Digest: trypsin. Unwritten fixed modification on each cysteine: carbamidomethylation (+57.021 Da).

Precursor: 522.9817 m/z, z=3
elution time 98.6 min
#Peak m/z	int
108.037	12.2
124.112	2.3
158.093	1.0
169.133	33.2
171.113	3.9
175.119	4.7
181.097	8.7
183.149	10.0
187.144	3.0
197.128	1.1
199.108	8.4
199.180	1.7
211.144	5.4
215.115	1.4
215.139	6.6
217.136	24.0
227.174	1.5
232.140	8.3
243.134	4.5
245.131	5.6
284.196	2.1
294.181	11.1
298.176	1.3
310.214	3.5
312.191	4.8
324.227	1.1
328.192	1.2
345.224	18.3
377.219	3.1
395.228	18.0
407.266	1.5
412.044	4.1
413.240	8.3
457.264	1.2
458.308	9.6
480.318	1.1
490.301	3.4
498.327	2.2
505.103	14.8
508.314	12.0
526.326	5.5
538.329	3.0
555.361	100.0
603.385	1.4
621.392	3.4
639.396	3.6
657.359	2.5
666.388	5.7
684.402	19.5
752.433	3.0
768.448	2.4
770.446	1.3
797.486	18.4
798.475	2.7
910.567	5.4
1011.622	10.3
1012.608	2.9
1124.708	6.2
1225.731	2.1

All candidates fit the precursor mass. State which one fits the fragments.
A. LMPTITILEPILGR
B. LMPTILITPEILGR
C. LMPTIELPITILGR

Option A. The b and y ion matches total 13 for A, 10 for B and 8 for C.

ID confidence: 99%
Explained peaks:
- y5, 555.361
- a2, 217.136
- y6, 684.402
- y7, 797.486
- y3, 345.224
- PTI-H2O internal, 294.181
- y9, 1011.622
- PI-CO internal, 183.149
- y4, 458.308
- PT-H2O internal, 181.097
- PT internal, 199.108
- y2, 232.140
- PTIT internal, 413.240
- TI internal, 215.139
- y10, 1124.708
- y6-H2O, 666.388
- b2, 245.131
- PTITI internal, 526.326
- y8, 910.567
- PI internal, 211.144
- PTI internal, 312.191
- y1, 175.119
- LE internal, 243.134
- LG internal, 171.113
- y5-NH3, 538.329
- TI-CO internal, 187.144
- b7-H2O, 752.433
- b6, 657.359
- ILG internal, 284.196
- IL-CO internal, 199.180
- IL internal, 227.174
- y2-NH3, 215.115
- b7, 770.446
- TILE internal, 457.264
- PIL internal, 324.227
- TI-H2O internal, 197.128
- y1-NH3, 158.093